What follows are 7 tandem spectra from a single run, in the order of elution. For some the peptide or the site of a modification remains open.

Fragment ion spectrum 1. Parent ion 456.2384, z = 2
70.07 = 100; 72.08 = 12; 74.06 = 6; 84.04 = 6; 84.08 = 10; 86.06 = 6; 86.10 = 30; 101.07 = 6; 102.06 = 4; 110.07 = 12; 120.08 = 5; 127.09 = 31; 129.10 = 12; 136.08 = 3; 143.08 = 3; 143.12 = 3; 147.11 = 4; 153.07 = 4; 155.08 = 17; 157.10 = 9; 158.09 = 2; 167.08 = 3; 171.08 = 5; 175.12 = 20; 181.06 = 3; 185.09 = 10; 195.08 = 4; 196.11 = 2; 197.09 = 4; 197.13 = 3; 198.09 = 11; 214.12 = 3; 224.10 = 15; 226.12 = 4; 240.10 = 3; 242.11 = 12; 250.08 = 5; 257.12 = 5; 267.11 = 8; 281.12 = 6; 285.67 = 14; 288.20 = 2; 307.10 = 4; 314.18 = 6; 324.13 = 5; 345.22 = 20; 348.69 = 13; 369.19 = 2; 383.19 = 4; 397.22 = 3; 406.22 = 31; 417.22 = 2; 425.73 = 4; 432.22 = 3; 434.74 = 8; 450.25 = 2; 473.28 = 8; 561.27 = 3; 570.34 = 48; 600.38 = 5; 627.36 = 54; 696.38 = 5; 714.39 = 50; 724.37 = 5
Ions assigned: 70.07 (imm P) | 84.04 (imm Q-NH3) | 86.10 (imm L/I) | 101.07 (imm Q) | 127.09 (internal GP-CO) | 155.08 (internal GP) | 157.10 (internal PS-CO) | 158.09 (y1-NH3) | 167.08 (internal PS-H2O) | 175.12 (y1) | 185.09 (internal PS) | 198.09 (b2) | 224.10 (internal PSG-H2O) | 226.12 (internal PQ) | 242.11 (internal PSG) | 257.12 (a3) | 267.11 (b3-H2O) | 285.67 (y5²⁺) | 288.20 (y2) | 314.18 (y6²⁺) | 324.13 (b4-H2O) | 345.22 (y3) | 348.69 (y7-H2O²⁺) | 397.22 (y8-H2O²⁺) | 406.22 (y8²⁺) | 473.28 (y4) | 570.34 (y5) | 627.36 (y6) | 696.38 (y7-H2O) | 714.39 (y7)
Peptide call: [Carbamyl]-GPSGPQGIR 0.99
Modified residues: carbamylation on the N-terminus

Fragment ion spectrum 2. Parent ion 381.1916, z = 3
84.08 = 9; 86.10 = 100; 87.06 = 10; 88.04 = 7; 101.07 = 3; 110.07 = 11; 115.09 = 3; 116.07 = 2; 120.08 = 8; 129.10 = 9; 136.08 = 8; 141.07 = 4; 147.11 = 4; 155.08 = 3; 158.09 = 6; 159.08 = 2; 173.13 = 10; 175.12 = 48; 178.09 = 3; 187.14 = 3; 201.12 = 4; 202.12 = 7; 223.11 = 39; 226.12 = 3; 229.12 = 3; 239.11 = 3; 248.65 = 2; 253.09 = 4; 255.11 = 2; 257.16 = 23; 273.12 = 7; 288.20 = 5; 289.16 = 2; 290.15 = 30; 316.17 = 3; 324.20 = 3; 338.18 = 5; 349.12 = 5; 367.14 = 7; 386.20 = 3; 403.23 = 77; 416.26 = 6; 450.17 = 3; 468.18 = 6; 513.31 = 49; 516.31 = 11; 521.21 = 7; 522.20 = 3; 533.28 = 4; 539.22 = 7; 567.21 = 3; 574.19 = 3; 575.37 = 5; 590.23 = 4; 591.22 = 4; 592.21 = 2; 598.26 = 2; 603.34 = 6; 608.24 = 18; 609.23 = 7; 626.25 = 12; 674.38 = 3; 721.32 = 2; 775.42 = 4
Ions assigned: 86.10 (imm L/I) | 87.06 (imm N) | 88.04 (a1) | 110.07 (imm H) | 141.07 (internal AS-H2O) | 158.09 (y1-NH3) | 159.08 (internal AS) | 173.13 (internal SI-CO) | 175.12 (y1) | 201.12 (internal SI) | 202.12 (y3²⁺) | 229.12 (internal LD) | 239.11 (internal HT) | 273.12 (y2-NH3) | 290.15 (y2) | 349.12 (b3-H2O) | 367.14 (b3) | 386.20 (y3-NH3) | 403.23 (y3) | 450.17 (b4-H2O) | 468.18 (b4) | 516.31 (y4) | 521.21 (b5-H2O) | 522.20 (b5-NH3) | 539.22 (b5) | 598.26 (a6) | 603.34 (y5) | 608.24 (b6-H2O) | 609.23 (b6-NH3) | 626.25 (b6) | 674.38 (y6) | 721.32 (b7-H2O) | 775.42 (y7)
Peptide call: N[Deamidated]NHTASILDR 0.70; or NN[Deamidated]HTASILDR 0.25

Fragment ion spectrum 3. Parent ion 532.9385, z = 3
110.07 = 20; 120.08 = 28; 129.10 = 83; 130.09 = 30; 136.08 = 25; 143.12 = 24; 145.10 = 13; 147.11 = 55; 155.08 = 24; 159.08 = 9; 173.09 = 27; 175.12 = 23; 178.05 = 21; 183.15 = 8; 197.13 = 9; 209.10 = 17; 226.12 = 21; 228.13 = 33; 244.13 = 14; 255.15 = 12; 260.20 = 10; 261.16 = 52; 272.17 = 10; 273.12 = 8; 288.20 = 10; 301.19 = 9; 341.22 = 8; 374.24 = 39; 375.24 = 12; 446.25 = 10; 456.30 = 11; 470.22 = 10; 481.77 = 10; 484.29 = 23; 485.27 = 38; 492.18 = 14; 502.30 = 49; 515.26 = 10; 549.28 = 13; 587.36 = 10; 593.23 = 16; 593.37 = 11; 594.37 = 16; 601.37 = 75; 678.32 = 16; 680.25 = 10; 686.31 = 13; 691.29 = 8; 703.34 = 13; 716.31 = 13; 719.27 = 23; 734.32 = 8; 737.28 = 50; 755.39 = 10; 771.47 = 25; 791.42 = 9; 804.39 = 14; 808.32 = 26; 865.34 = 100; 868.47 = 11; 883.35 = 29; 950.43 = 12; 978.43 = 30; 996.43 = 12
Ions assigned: 110.07 (imm H) | 129.10 (y1-H2O) | 130.09 (y1-NH3) | 147.11 (y1) | 173.09 (a2) | 228.13 (internal VQ) | 244.13 (y2-NH3) | 261.16 (y2) | 273.12 (internal SGAG) | 301.19 (y5²⁺) | 341.22 (internal LVQ) | 374.24 (y3) | 484.29 (y4-H2O) | 485.27 (y4-NH3) | 492.18 (b5-H2O) | 502.30 (y4) | 593.23 (b6-H2O) | 601.37 (y5) | 737.28 (b8-H2O) | 771.47 (y7) | 808.32 (b9-H2O) | 865.34 (b10-H2O) | 883.35 (b10) | 978.43 (b11-H2O) | 996.43 (b11)
Peptide call: EAGN[Deamidated]HTSGAGLVQINK 0.90
Modified residues: deamidation on N4

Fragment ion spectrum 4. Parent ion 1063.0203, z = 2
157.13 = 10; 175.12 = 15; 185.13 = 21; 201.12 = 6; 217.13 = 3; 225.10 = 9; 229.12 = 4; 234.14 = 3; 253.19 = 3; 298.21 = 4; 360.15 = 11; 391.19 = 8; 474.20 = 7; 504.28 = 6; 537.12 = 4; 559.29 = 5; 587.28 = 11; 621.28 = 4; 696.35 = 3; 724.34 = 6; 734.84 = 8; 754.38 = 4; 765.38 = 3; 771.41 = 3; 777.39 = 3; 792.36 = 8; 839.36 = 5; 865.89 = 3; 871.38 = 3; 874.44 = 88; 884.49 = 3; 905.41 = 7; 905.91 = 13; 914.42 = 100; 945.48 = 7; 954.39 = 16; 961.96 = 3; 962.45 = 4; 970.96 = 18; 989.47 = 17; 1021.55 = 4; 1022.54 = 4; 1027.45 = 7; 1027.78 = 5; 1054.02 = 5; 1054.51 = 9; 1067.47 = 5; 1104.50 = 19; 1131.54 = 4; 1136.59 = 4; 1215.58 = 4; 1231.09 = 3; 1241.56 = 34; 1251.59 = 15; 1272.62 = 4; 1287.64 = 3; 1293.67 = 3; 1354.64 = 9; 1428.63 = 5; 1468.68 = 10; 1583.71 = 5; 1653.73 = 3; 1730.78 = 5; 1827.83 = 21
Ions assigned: 157.13 (a2) | 175.12 (y1) | 185.13 (b2) | 298.21 (b3) | 360.15 (internal PFD) | 391.19 (y3) | 474.20 (internal PFDN) | 504.28 (y4) | 587.28 (internal PFDNL) | 621.28 (y10²⁺) | 724.34 (internal PFDNLH) | 734.84 (y12²⁺) | 754.38 (b7-NH3) | 771.41 (b7) | 777.39 (y6) | 792.36 (y13²⁺) | 865.89 (y14²⁺) | 874.44 (y7) | 884.49 (b8) | 905.41 (y15-H2O²⁺) | 905.91 (y15-NH3²⁺) | 914.42 (y15²⁺) | 961.96 (y16-H2O²⁺) | 962.45 (y16-NH3²⁺) | 970.96 (y16²⁺) | 989.47 (y8) | 1021.55 (b9) | 1054.02 (prec-H2O²⁺) | 1054.51 (prec-NH3²⁺) | 1104.50 (y9) | 1241.56 (y10) | 1251.59 (b11) | 1354.64 (y11) | 1468.68 (y12) | 1583.71 (y13) | 1730.78 (y14) | 1827.83 (y15)
Peptide call: ALLPFDNLHDDPC[Carbamidomethyl]LLTN[Deamidated]R 0.99
Modified residues: carbamidomethylation on C13 and deamidation on N17

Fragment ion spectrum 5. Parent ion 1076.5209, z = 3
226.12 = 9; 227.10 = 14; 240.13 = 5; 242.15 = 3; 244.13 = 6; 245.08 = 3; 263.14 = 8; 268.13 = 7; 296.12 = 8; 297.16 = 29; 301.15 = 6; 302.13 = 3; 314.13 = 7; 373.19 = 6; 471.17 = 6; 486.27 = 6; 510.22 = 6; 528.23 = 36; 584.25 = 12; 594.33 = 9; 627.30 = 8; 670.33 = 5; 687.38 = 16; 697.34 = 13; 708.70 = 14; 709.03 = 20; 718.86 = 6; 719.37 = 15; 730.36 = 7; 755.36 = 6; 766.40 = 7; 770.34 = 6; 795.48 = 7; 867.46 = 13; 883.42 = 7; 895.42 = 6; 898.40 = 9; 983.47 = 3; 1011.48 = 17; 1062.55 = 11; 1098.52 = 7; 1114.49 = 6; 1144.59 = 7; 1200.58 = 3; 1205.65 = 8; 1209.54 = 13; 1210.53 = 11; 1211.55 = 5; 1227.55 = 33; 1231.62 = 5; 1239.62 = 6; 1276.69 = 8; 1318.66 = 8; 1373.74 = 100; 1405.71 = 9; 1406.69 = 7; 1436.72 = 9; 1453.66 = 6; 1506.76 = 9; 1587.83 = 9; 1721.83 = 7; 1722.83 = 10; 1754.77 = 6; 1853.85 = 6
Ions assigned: 226.12 (internal QP) | 227.10 (internal PE) | 245.08 (internal ED) | 296.12 (internal SEP-H2O) | 297.16 (internal PAQ) | 302.13 (internal SVD) | 314.13 (internal SEP) | 471.17 (internal PEDE) | 528.23 (internal PESVD) | 584.25 (b5) | 594.33 (y10-H2O²⁺) | 627.30 (internal PESVDV) | 687.38 (y12²⁺) | 697.34 (b6) | 766.40 (y6) | 770.34 (internal PEDEIW) | 867.46 (y7) | 883.42 (b7) | 1011.48 (b8) | 1098.52 (b9) | 1205.65 (y10) | 1209.54 (b10-H2O) | 1210.53 (b10-NH3) | 1227.55 (b10) | 1276.69 (y11) | 1373.74 (y12) | 1453.66 (b12) | 1587.83 (y14) | 1754.77 (b15) | 1853.85 (b16)
Peptide call: IPEDEIWQSEPESVDVPAQPITTTFLER isolated at M+1 0.90
Modified residues: none

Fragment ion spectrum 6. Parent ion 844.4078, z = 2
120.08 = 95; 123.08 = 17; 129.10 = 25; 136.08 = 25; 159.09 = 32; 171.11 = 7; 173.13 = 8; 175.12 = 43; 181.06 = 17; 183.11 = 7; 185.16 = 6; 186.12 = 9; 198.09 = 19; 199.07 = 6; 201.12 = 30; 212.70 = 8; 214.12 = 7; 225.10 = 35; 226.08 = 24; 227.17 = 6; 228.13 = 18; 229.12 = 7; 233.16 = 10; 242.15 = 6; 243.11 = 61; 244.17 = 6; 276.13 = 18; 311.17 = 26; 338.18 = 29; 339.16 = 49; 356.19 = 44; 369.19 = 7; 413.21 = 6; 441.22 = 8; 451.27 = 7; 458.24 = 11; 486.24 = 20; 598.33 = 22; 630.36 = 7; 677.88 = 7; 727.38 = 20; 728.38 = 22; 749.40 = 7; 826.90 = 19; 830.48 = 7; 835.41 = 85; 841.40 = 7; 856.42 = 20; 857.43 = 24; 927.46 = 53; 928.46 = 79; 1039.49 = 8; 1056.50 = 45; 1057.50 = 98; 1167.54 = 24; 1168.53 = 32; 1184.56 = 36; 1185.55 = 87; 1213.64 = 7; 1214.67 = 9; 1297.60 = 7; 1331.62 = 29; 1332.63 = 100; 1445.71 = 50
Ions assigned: 120.08 (imm F) | 136.08 (imm Y) | 175.12 (y1) | 225.10 (b2-H2O) | 226.08 (b2-NH3) | 228.13 (internal NL) | 243.11 (b2) | 276.13 (internal FQ) | 338.18 (y2) | 339.16 (b3-NH3) | 356.19 (b3) | 451.27 (y3) | 486.24 (b4-NH3) | 598.33 (y4) | 727.38 (y5) | 728.38 (y5+i) | 856.42 (y6) | 857.43 (y6+i) | 927.46 (y7) | 928.46 (y7+i) | 1056.50 (y8) | 1057.50 (y8+i) | 1167.54 (y9-NH3) | 1168.53 (y9-NH3+i) | 1184.56 (y9) | 1331.62 (y10) | 1332.63 (y10+i)
Peptide call: QNLFQEAEEFLYR isolated at M+1 0.85
Modified residues: none

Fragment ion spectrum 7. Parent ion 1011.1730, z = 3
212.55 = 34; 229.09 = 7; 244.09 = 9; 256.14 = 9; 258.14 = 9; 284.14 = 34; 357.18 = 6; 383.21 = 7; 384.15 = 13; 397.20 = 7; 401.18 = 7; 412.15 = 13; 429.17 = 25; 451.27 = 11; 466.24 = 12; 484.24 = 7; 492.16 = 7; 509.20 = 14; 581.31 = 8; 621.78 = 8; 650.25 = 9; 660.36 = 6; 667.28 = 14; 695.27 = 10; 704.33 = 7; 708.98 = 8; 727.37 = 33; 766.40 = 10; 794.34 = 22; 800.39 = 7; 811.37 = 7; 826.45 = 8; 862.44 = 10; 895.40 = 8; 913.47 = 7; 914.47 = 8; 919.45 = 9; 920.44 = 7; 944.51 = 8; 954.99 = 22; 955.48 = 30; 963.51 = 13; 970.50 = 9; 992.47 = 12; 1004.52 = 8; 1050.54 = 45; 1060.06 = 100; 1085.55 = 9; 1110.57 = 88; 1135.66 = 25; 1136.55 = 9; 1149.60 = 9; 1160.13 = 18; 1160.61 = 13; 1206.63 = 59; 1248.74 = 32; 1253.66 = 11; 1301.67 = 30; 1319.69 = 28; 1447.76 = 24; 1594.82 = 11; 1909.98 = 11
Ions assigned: 229.09 (internal NN) | 244.09 (internal EN) | 256.14 (internal PW-CO) | 284.14 (internal PW) | 383.21 (internal PWV) | 401.18 (a4) | 412.15 (b4-NH3) | 429.17 (b4) | 451.27 (y3) | 509.20 (b5-NH3) | 660.36 (y11²⁺) | 695.27 (b6-NH3) | 727.37 (y5) | 794.34 (b7-NH3) | 811.37 (b7) | 826.45 (y6) | 895.40 (b8-NH3) | 919.45 (y15²⁺) | 954.99 (y16²⁺) | 955.48 (y16²⁺+i) | 963.51 (y7) | 1050.54 (y8) | 1060.06 (y18²⁺) | 1110.57 (y19²⁺) | 1149.60 (y9) | 1160.13 (y20²⁺) | 1206.63 (y10) | 1301.67 (y22²⁺) | 1319.69 (y11) | 1447.76 (y12) | 1594.82 (y13)
Peptide call: AENNPWVTPIADQFQLGVSHVFEYIR isolated at M+1 0.90
Modified residues: none

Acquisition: Sample source (organism): Homo sapiens. Recorded for this sample: material: lung tissue; clinical group: adjacent non-malignant lung tissue; method: nanoLC-MS/MS, Q Exactive Plus, data-dependent, label-free. Digestion: trypsin. The technique used to fragment the peptides was HCD.